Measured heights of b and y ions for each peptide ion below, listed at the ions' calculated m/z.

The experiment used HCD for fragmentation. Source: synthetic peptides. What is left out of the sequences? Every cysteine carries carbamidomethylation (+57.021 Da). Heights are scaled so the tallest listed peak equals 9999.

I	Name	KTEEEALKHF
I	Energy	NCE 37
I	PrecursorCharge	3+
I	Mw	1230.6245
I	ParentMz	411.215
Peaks
166.086 = 2300 y1
230.150 = 300 b2
272.666 = 300 y4++
303.145 = 9999 y2
308.184 = 400 y5++
359.193 = 400 b3
431.240 = 1800 y3
488.235 = 800 b4
544.324 = 1200 y4
615.361 = 1000 y5
617.278 = 400 b5
688.315 = 300 b6
744.404 = 500 y6
801.399 = 300 b7
873.446 = 700 y7
1002.489 = 200 y8
END

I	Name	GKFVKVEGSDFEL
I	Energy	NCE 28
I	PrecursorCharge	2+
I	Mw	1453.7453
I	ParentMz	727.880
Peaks
132.102 = 1600 y1
186.124 = 5898 b2
261.145 = 2199 y2
333.192 = 2300 b3
408.213 = 1100 y3
432.261 = 4899 b4
524.277 = 3701 b10++
560.355 = 1200 b5
597.811 = 3501 b11++
610.272 = 300 y5
659.424 = 2700 b6
662.333 = 9999 b12++
667.293 = 700 y6
788.466 = 2900 b7
796.336 = 900 y7
845.488 = 500 b8
895.404 = 700 y8
932.520 = 1000 b9
1023.499 = 1500 y9
1047.547 = 3899 b10
1122.568 = 1400 y10
1194.615 = 4699 b11
1269.636 = 2300 y11
1323.658 = 1500 b12
END

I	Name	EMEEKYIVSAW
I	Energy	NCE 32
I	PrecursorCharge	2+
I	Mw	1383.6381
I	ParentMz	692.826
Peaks
205.097 = 9999 y1
261.090 = 700 b2
276.134 = 3100 y2
363.166 = 400 y3
390.133 = 500 b3
462.235 = 200 y4
498.263 = 100 y8++
519.176 = 500 b4
647.271 = 600 b5
810.334 = 1200 b6
866.477 = 200 y7
923.418 = 1300 b7
995.520 = 200 y8
1022.486 = 600 b8
1109.518 = 200 b9
1124.562 = 200 y9
1180.555 = 500 b10
END

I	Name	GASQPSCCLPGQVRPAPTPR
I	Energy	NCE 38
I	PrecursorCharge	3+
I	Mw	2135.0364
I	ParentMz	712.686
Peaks
129.066 = 1899 b2
175.119 = 1300 y1
216.098 = 2700 b3
272.172 = 800 y2
528.241 = 200 b6
588.336 = 5698 y11++
638.362 = 1999 y6
644.878 = 1400 y12++
724.893 = 2400 y13++
804.909 = 2300 y14++
848.424 = 3601 y15++
896.951 = 9999 y16++
END